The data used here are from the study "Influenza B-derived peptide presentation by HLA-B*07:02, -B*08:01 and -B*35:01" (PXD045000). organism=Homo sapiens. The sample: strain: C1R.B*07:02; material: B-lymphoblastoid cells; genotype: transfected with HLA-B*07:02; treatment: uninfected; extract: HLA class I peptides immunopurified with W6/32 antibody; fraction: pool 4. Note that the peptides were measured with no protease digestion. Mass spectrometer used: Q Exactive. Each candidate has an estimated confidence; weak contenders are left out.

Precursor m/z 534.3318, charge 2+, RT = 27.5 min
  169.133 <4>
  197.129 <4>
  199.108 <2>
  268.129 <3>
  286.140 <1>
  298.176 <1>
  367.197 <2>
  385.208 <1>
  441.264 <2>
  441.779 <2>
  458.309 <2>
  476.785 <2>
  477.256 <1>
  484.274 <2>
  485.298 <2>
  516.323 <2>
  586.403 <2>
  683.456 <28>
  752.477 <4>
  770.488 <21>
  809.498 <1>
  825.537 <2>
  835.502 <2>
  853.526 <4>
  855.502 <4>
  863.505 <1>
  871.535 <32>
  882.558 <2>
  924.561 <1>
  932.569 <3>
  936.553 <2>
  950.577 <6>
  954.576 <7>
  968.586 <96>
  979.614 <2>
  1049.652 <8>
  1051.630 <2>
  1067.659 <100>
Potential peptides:
1. VPTSPKGRLL (99%)
Monoisotopic mass: 1066.6499 Da | Error: -0.8 ppm | Bonds covered: 6 of 9 | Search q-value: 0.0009 | Observed mass: 1066.649 Da | Stretches of unproven order: G7-L10
Annotation: 169.133 = a2, 197.129 = b2, 199.108 = internal PT, 268.129 = internal PTS-H2O, 286.140 = internal PTS, 298.176 = b3, 367.197 = b4-H2O, 385.208 = b4, 458.309 = y4, 586.403 = y5, 683.456 = y6, 752.477 = y7-H2O, 770.488 = y7, 853.526 = y8-H2O, 871.535 = y8, 950.577 = y9-H2O, 968.586 = y9, 1067.659 = prec